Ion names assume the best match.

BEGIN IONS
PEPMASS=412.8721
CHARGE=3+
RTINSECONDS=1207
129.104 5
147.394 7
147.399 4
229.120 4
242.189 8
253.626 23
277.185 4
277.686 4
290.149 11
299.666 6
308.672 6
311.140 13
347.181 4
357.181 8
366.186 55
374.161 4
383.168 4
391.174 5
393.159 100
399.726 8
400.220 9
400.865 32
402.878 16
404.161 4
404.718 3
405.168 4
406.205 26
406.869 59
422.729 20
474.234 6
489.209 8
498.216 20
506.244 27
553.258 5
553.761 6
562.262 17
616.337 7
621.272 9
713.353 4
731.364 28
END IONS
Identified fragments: 290.15 y2 +DR | 393.16 y3 +C | 506.24 y4 +L | 253.63 y4++ | 621.27 y5 +D | 311.14 y5++ | 383.17 y7++ +GS | 498.22 y9++ +TE | 562.26 y10++ +K | 242.19 b2 +LK | 616.34 b6 | 308.67 b6++ | 731.36 b7 +D | 366.19 b7++ | 422.73 b8++ +L | 474.23 b9++ +C | 374.16 y7-H2O++ | 553.26 y10-H2O++ | 299.67 b6-H2O++ | 713.35 b7-H2O | 357.18 b7-H2O++ | 406.87 precursor-H2O+++ | 229.12 internal-DL | 553.76 y10-H2O++ M+1
Assignment: LKTEGSDLCDR
Confidence: secure, 99%
PTMs: none
Molecular formula: C49H85N15O20S
Calculated monoisotopic mass: 1235.5816 Da
Error: +10.4 ppm
Intensity explained: 76%
Bonds covered: 7 of 10
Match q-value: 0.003
Order taken from the database: T3-E4, G5-S6, D10-R11

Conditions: The origin of the sample is Homo sapiens. The sample: strain: HEK293F; material: purified mGlu3-beta-arrestin1-scFv30 protein complex; genotype: co-expression of FLAG-mGlu3, beta-arrestin1-scFv30 and GRK2; medium: SMM293-TII expression medium; time: 48 h post-transfection; extract: Fe-NTA phosphopeptide enrichment of tryptic digest. The protease used was trypsin. Acquisition: CID on Orbitrap Fusion.